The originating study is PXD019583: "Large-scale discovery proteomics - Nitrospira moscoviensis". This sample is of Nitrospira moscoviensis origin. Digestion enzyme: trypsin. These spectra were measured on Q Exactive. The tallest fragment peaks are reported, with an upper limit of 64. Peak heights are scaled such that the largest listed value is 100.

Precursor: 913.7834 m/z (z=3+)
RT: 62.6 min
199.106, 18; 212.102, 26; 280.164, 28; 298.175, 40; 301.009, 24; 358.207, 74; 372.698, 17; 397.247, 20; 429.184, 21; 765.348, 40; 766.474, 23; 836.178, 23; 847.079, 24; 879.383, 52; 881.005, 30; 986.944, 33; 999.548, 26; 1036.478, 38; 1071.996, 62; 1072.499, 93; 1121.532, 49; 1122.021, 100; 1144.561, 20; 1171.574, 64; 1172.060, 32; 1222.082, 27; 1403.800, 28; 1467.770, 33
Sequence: LSPTVVAVTNLDREHLDHYGSMER
Assignment confidence: probable, 90%
Formula: C117H187N35O39S
Theoretical neutral mass: 2738.3446 Da
Precursor error: -5.9 ppm
Intensity explained: 45%
Bond coverage: 8 of 23
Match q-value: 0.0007
Protein match: UDP-N-acetylmuramate--L-alanine ligase (murC, A0A0K2G878)
Taxon: Nitrospira moscoviensis
Stretches of unproven order: L1-S2, T4-V5, T9-D12, R13-D17, H18-R24
Peak identities: 1072.499 [y18++ M+1]; 1071.996 [y18++]; 879.383 [y7+]; 1121.532 [y19++]; 298.175 [b3+]; 765.348 [y12++]; 1036.478 [y17++]; 986.944 [y16++]; 280.164 [b3-H2O+]; 847.079 [y22+++]; 1144.561 [b21-NH3++]